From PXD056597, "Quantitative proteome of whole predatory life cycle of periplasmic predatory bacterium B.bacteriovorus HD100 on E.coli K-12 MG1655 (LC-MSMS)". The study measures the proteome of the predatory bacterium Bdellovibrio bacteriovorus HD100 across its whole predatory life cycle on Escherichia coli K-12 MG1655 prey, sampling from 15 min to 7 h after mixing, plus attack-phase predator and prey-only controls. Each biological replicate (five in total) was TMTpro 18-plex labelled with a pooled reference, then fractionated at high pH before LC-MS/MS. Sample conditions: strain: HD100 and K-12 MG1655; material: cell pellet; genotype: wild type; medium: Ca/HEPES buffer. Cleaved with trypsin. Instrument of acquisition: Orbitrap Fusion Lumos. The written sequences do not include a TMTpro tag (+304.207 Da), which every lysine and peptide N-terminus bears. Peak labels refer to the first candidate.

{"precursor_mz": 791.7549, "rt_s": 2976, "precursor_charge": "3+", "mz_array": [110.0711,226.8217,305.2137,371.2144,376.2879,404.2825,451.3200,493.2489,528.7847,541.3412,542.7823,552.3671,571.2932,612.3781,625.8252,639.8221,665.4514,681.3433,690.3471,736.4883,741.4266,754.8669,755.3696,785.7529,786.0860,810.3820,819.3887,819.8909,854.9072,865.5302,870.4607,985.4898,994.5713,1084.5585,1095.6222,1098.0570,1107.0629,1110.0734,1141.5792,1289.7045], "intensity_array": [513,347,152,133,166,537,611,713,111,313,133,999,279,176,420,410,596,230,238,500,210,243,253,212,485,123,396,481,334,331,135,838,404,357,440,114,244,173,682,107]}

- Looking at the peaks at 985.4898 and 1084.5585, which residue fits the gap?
  Spacing 99.0687 -> valine (V), residue mass 99.0684.

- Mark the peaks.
  y1 +K = 451.3200, y2 +T = 552.3671, y3 +L = 665.4514, y4 +A = 736.4883, y5 +E = 865.5302, y6 +E = 994.5713, y7 +T = 1095.6222, y9 +GH = 1289.7045, b1 +V = 404.2825, b2 +H = 541.3412, b3 +A = 612.3781, b4 +E = 741.4266, b4^2+ = 371.2144, b5 +E = 870.4607, b6 +D = 985.4898, b6^2+ = 493.2489, b7 +V = 1084.5585, b7^2+ = 542.7823, b8 +G = 1141.5792, b8^2+ = 571.2932, b9^2+ +H = 639.8221, b10^2+ +T = 690.3471, b11^2+ +E = 754.8669, b12^2+ +E = 819.3887, b13^2+ +A = 854.9072, b10-H2O^2+ = 681.3433, b12-H2O^2+ = 810.3820, a1 = 376.2879, precursor-H2O^3+ = 785.7529, precursor-NH3^3+ = 786.0860, H immonium = 110.0711, intact tag = 305.2137, b11^2+ M+1 = 755.3696, b12^2+ M+1 = 819.8909

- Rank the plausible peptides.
  VHAEEDVGHTEEALTK
Estimated confidence: 0.99

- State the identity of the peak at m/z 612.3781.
  m/z 612.3781 corresponds to b3, i.e. the first 3 residues (VHA), charge 1+.

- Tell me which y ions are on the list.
  y1, y2, y3, y4, y5, y6, y7 and y9.

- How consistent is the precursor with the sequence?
  The m/z should be 791.7562 in theory, so the error is -1.7 ppm.

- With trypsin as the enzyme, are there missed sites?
  No site was missed.